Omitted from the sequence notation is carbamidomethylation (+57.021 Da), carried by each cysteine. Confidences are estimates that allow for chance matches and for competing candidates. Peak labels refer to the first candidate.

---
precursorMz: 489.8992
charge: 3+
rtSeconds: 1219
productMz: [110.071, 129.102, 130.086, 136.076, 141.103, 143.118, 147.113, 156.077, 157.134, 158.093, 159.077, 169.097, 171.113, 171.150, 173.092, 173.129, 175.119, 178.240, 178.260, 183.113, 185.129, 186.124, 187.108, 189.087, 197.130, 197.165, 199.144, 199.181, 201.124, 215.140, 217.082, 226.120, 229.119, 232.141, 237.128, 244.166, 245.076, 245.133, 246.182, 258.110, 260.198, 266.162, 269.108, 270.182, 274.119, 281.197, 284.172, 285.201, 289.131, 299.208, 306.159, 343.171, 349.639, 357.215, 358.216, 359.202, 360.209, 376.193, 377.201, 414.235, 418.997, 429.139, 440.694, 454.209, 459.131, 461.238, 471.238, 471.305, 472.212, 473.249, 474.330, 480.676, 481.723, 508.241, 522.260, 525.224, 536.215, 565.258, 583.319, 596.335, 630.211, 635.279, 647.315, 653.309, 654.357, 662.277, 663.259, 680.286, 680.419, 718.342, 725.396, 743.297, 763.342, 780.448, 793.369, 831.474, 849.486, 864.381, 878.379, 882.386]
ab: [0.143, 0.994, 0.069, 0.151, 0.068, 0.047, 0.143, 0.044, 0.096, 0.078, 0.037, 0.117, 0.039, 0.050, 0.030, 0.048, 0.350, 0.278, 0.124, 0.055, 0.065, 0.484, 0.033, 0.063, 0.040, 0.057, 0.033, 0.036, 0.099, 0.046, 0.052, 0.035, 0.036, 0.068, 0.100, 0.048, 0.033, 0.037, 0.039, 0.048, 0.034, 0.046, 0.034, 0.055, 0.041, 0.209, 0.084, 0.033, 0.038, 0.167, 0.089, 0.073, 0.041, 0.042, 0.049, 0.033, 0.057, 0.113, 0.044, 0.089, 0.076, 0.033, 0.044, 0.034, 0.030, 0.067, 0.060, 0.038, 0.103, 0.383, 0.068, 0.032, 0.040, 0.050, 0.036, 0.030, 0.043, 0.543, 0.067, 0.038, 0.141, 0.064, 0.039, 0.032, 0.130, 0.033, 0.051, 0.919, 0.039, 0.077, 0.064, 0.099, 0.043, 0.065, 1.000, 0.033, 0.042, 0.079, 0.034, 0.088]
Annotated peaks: {"147.113": "y1 +K", "284.172": "y2 +H", "583.319": "y5 +DAL", "654.357": "y6 +A", "725.396": "y7 +A", "269.108": "b2 +MH", "429.139": "b3 +C", "630.211": "b5 +SN", "743.297": "b6 +L", "536.215": "b10^2", "129.102": "y1-H2O", "130.086": "y1-NH3", "266.162": "y2-H2O", "110.071": "imm(H)"}
Top candidate: MHCSNLAADALHK (90%)
Modified residues: only the fixed ones
Chemical formula: C60H98N20O19S2
Calculated monoisotopic mass: 1466.6759 Da
Explained intensity: 20%
Bond coverage: 9 of 12
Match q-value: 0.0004

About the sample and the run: Material from Moorella thermoacetica ATCC 39073 was analysed. Recorded for this sample: strain: ATCC 39073. Cleaved with trypsin. Spectra from Orbitrap Fusion Lumos, fragmentation method HCD.